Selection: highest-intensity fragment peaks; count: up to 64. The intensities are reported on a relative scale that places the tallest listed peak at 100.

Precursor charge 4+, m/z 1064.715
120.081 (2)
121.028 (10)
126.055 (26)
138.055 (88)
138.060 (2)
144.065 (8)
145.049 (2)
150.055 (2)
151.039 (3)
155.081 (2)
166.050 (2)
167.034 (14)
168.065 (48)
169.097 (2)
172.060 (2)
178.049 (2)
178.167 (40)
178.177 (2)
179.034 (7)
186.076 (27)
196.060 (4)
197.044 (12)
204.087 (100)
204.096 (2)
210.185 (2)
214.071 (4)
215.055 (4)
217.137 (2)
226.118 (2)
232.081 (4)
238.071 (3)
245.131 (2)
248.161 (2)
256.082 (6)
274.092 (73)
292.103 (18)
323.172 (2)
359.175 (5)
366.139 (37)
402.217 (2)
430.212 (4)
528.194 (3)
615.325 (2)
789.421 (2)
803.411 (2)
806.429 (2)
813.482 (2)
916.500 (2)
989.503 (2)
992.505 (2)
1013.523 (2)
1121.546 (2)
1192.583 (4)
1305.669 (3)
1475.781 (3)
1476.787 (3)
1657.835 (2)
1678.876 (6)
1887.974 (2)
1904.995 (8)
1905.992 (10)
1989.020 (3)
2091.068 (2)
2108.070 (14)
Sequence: LMNAPLYLAEWQNITK, glycosylated (about 2351 Da of glycan, composition uncertain) (strong)
Observed mass: 4254.831 Da
Matched peaks: 204.087 ox HexNAc, 138.055 ox HexNAc fragment, 274.092 ox NeuAc-H2O, 168.065 ox HexNAc-2H2O, 366.139 ox HexHexNAc, 186.076 ox HexNAc-H2O, 292.103 ox NeuAc, 2108.070 Y1, 1905.992 Y0 13C, 144.065 ox HexNAc fragment, 1904.995 Y0, 359.175 b(3), 430.212 b(4), 1476.787 y(12) 13C, 1475.781 y(12), 528.194 ox Hex2HexNAc, 989.503 y(8), 916.500 b(8), 245.131 b(2), 1657.835 b(14), 169.097 internal AP, 217.137 a(2), 803.411 b(7), 402.217 a(4), 248.161 y(2), 789.421 y(6)

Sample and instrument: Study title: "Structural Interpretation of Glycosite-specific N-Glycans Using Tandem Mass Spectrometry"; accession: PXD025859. The digest was prepared with trypsin. Peptides were fragmented with HCD and the spectra were recorded on Orbitrap Fusion Lumos.